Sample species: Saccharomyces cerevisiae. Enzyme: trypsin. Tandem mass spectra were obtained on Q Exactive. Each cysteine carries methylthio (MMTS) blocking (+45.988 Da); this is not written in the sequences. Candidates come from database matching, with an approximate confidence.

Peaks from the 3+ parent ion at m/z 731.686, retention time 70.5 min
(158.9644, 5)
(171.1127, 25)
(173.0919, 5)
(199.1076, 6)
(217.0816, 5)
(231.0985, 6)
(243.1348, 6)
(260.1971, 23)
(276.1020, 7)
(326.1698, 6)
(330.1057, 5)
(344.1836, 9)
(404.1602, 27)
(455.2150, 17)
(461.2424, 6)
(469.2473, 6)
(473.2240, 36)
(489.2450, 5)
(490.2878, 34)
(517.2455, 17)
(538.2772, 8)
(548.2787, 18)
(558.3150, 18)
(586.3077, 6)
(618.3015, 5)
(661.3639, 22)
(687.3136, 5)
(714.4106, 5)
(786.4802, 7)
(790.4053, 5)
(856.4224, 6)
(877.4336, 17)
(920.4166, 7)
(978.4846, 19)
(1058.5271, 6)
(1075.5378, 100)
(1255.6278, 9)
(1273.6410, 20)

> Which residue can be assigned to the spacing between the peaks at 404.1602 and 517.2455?
The gap is 113.0853, which matches leucine or isoleucine (L/I), residue mass 113.0841.

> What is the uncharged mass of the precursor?
It comes to 2192.036 Da, via (m/z − 1.00728) × 3.

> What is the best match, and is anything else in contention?
M[+15.9949]QQITSSQPTPTSELSSAQR, 99%

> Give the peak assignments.
1075.5378 -> y10; 404.1602 -> b3; 171.1127 -> int. PT-CO; 661.3639 -> y6; 1273.6410 -> y12; 978.4846 -> y9; 548.2787 -> y5; 877.4336 -> y8; 517.2455 -> b4; 1255.6278 -> y12-H2O; 538.2772 -> y10^2; 276.1020 -> b2; 920.4166 -> b8; 856.4224 -> b8-CH4SO; 461.2424 -> y4; 243.1348 -> int. EL; 199.1076 -> int. PT; 790.4053 -> y7; 687.3136 -> b6-H2O; 217.0816 -> int. SE

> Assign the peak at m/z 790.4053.
The peak at m/z 790.4053 belongs to y7, i.e. the last 7 residues (ELSSAQR), charge 1+.

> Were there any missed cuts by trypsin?
None present.

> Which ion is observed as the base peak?
It is y10 at m/z 1075.5378: the last 10 residues (PTSELSSAQR), charge 1+.